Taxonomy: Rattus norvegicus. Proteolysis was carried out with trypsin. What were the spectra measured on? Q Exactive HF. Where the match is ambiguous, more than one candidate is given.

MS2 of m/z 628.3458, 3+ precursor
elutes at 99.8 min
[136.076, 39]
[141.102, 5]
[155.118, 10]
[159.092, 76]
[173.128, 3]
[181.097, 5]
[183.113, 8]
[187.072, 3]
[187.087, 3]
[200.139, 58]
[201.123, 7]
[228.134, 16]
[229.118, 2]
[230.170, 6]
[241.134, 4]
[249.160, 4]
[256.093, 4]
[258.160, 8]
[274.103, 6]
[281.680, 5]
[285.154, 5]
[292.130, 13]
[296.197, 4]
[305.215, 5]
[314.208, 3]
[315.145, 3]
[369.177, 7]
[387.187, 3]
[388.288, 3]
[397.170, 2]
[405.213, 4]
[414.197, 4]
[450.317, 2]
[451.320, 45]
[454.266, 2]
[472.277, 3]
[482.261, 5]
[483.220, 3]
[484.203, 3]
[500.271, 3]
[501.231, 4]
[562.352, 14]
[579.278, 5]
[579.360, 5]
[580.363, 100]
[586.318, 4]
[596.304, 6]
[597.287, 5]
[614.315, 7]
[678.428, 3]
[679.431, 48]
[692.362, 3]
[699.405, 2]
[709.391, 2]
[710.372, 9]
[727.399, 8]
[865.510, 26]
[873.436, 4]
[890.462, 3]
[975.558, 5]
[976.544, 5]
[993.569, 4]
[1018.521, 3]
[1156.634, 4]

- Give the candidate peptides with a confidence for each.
  NIGESILYQWVEK(tmtpro)
Match confidence: confident
Not ruled out: none in contention

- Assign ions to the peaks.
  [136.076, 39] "Y immonium"
[141.102, 5] "none"
[155.118, 10] "none"
[159.092, 76] "W immonium"
[173.128, 3] "int. SI-CO"
[181.097, 5] "none"
[183.113, 8] "int. SI-H2O"
[187.072, 3] "int. GE"
[187.087, 3] "none"
[200.139, 58] "a2"
[201.123, 7] "int. SI"
[228.134, 16] "b2"
[229.118, 2] "int. VE"
[230.170, 6] "none"
[241.134, 4] "none"
[249.160, 4] "none"
[256.093, 4] "int. GES-H2O"
[258.160, 8] "none"
[274.103, 6] "int. GES"
[281.680, 5] "y2-H2O 2+"
[285.154, 5] "b3"
[292.130, 13] "int. YQ"
[296.197, 4] "int. SIL-H2O"
[305.215, 5] "whole tag"
[314.208, 3] "int. SIL"
[315.145, 3] "int. QW"
[369.177, 7] "none"
[387.187, 3] "int. IGES"
[388.288, 3] "none"
[397.170, 2] "b4-NH3"
[405.213, 4] "int. LYQ"
[414.197, 4] "b4"
[450.317, 2] "none"
[451.320, 45] "y1"
[454.266, 2] "none"
[472.277, 3] "none"
[482.261, 5] "none"
[483.220, 3] "b5-H2O"
[484.203, 3] "b5-NH3"
[500.271, 3] "none"
[501.231, 4] "b5"
[562.352, 14] "y2-H2O"
[579.278, 5] "none"
[579.360, 5] "none"
[580.363, 100] "y2"
[586.318, 4] "a6"
[596.304, 6] "b6-H2O"
[597.287, 5] "b6-NH3"
[614.315, 7] "b6"
[678.428, 3] "none"
[679.431, 48] "y3"
[692.362, 3] "none"
[699.405, 2] "a7"
[709.391, 2] "b7-H2O"
[710.372, 9] "b7-NH3"
[727.399, 8] "b7"
[865.510, 26] "y4"
[873.436, 4] "b8-NH3"
[890.462, 3] "b8"
[975.558, 5] "y5-H2O"
[976.544, 5] "y5-NH3"
[993.569, 4] "y5"
[1018.521, 3] "b9"
[1156.634, 4] "y6"

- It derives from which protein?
  Protein IMPACT (Impact, Q5GFD9), residues 96 to 108.